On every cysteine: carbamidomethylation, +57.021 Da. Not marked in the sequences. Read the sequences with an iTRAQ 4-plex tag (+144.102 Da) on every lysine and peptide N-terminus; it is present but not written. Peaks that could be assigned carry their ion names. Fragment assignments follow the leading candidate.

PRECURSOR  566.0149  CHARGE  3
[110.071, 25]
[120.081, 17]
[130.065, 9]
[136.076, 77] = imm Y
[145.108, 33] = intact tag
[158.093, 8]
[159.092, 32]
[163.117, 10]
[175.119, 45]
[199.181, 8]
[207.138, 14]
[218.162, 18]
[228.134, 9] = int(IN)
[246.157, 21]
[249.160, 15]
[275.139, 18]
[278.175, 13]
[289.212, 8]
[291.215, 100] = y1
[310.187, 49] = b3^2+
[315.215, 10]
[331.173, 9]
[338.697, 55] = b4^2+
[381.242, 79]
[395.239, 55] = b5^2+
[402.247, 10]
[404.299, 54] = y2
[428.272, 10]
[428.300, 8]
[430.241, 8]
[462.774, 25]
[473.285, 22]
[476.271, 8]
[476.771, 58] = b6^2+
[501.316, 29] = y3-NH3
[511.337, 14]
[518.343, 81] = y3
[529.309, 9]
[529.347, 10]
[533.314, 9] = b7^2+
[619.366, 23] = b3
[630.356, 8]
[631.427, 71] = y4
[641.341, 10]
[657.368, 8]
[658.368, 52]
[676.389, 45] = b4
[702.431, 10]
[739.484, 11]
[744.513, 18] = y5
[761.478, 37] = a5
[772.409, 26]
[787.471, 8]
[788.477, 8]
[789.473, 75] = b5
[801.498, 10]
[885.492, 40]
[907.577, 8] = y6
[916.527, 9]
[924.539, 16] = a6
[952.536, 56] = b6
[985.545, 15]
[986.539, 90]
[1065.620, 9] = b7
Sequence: KSDGIYIINLK
Certainty: 99%
PTMs: only the fixed ones; Monoisotopic mass: 1695.0296 Da; Mass error: -4.0 ppm; Source protein: Small ribosomal subunit protein uS2 (Rpsa, P14206); Location: 42-52; Precursor neutral mass: 1695.023 Da; Order not shown by the fragments: K1-D3

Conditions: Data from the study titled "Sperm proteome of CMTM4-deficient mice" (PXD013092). Species of origin: Mus musculus. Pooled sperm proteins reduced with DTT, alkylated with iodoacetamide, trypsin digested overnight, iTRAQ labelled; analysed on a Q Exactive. The sample: material: sperm; itraq mix: Cmtm4 knockout and wild type. The digesting enzyme was trypsin. Analysis was carried out on Q Exactive.